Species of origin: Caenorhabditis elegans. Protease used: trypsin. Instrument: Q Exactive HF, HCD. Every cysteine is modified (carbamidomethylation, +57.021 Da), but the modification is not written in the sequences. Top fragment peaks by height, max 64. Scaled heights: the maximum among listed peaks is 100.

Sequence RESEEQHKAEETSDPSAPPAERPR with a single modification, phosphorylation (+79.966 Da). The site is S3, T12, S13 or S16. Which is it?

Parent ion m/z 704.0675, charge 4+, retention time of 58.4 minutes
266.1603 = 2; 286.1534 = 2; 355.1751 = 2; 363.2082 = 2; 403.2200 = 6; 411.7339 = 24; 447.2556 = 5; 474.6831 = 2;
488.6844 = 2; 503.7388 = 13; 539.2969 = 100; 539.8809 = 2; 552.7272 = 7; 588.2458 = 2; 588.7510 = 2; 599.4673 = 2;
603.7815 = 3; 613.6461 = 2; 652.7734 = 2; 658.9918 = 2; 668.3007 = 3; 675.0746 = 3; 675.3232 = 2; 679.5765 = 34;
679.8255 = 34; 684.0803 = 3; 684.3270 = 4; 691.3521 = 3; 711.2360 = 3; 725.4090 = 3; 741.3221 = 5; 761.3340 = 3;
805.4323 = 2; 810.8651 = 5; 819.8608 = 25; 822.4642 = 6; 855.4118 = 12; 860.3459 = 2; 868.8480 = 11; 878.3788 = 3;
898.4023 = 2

The ions b_8^2+ at 552.7272, b_5 at 711.2360 and y_16^2+ at 855.4118 fit S3 and not T12. Evidence: b_8^2+ at 552.7272, b_5 at 711.2360 and y_16^2+ at 855.4118. Fits S3. Does not fit S13. The signal assigned to b_8^2+ at 552.7272, y_16^2+ at 855.4118 and b_14^2+ at 868.8480 is compatible with S3 and not with S16. Answer: S3 (RES[Phospho]EEQHKAEETSDPSAPPAERPR).

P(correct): 99%
Assigned peaks: y_6 at 725.4090; y_6^2+ at 363.2082; y_7 at 822.4642; y_7^2+ at 411.7339; y_8^2+ at 447.2556; y_10^2+ at 539.2969; y_16^2+ at 855.4118; y_18^3+ at 658.9918; b_2 at 286.1534; b_5 at 711.2360; b_7^2+ at 488.6844; b_8^2+ at 552.7272; b_9^2+ at 588.2458; b_10^2+ at 652.7734; b_14^2+ at 868.8480; y_7-NH3 at 805.4323; y_7-NH3^2+ at 403.2200; b_3-H3PO4 at 355.1751; b_6-H3PO4 at 741.3221; b_7-H3PO4 at 878.3788; b_8-H3PO4^2+ at 503.7388; b_10-H3PO4^2+ at 603.7815; b_11-H3PO4^2+ at 668.3007; b_14-H3PO4^2+ at 819.8608; b_14-NH3^2+ at 860.3459; precursor-H3PO4^4+ at 679.5765; internal HK at 266.1603; b_9^2+ iso1 at 588.7510; precursor-H3PO4^4+ iso1 at 679.8255